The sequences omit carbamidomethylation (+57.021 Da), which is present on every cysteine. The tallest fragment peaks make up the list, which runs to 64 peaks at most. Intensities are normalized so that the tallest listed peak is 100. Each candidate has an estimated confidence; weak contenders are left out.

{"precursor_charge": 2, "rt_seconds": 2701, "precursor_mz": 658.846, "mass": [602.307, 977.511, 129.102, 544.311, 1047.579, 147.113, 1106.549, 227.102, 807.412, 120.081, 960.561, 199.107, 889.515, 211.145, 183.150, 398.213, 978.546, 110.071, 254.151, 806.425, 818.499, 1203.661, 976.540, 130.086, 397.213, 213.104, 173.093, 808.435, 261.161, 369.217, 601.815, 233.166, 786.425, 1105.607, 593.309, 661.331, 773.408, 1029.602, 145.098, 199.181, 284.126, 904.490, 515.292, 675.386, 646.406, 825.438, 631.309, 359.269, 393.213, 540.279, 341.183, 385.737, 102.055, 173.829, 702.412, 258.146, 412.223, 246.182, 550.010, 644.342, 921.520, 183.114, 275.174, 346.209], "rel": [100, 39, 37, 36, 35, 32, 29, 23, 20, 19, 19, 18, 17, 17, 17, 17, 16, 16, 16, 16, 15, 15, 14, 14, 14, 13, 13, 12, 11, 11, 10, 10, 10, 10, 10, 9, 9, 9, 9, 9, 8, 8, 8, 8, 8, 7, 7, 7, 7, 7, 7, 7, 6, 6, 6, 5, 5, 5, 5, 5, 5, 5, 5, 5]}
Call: IPEGLFDPSNVK selected as M+1 (moderate); alternatively IPEGLFDPSN[Deamidated]VK (very weak)
A deamidated peptide is hard to tell from a heavier isotope of the unmodified one.
Neutral mass: 1315.677 Da (M+1 peak)
Annotated peaks, assuming the first: 147.113: y1 | 246.182: y2 | 544.311: y5 | 601.815: y11++ | 211.145: b2 | 397.213: b4 | 129.102: y1-H2O | 130.086: y1-NH3 | 183.150: a2 | 369.217: a4 | 102.055: E immonium | 120.081: F immonium

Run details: Taxonomy: Homo sapiens. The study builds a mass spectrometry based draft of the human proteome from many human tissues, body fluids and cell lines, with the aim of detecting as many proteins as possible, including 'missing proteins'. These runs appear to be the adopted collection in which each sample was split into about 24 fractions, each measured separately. Protease for the digest: trypsin. Dissociation method: HCD.